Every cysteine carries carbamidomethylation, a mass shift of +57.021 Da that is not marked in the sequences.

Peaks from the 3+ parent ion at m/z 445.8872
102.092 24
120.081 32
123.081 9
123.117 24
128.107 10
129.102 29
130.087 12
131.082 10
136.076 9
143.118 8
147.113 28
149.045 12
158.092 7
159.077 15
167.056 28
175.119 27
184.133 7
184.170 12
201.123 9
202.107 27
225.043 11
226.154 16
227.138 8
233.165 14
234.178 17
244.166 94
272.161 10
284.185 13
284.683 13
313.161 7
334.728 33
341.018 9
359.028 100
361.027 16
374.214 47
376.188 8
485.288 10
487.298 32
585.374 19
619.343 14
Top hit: FDCGGAAAVLGAAR
Assignment confidence: 0.60
Peak annotations: 175.119: y1 +R, 374.214: y4 +GAA, 487.298: y5 +L, 158.092: y1-NH3, 120.081: imm F

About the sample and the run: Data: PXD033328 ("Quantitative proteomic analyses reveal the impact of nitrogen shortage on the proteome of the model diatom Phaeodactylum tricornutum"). The sample material stems from Phaeodactylum tricornutum. Recorded for this sample: strain: Pt1 CCMP2561; material: cells; time: 7 days. Digestion: trypsin. Instrument: Q Exactive HF (fragmentation by HCD).